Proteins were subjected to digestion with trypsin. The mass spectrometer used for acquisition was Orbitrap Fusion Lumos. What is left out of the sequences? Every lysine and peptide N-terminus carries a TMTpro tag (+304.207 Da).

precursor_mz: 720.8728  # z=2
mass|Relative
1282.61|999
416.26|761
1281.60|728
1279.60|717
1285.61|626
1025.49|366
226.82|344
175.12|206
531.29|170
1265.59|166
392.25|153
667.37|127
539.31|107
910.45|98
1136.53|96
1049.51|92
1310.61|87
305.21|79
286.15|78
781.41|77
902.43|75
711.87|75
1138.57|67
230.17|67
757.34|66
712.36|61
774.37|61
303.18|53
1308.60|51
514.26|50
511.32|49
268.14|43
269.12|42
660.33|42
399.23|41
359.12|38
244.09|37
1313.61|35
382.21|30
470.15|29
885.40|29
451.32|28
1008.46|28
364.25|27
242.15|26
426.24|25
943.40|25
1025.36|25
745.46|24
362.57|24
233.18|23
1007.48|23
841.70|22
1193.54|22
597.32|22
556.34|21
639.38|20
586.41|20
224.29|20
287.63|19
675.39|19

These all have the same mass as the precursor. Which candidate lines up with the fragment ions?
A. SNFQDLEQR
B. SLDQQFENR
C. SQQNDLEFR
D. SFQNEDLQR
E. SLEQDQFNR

Select D (SFQNEDLQR).

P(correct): 99%
Peak annotations:
175.12 y1
303.18 y2
416.26 y3
531.29 y4
660.33 y5
774.37 y6
902.43 y7
1049.51 y8
392.25 b1
539.31 b2
667.37 b3
781.41 b4
910.45 b5
1025.49 b6
1138.57 b7
286.15 y2-NH3
399.23 y3-NH3
514.26 y4-NH3
757.34 y6-NH3
885.40 y7-NH3
1007.48 b6-H2O
1008.46 b6-NH3
364.25 a1
511.32 a2
639.38 a3
711.87 prec-H2O^2
712.36 prec-NH3^2
359.12 int NED
305.21 tag ion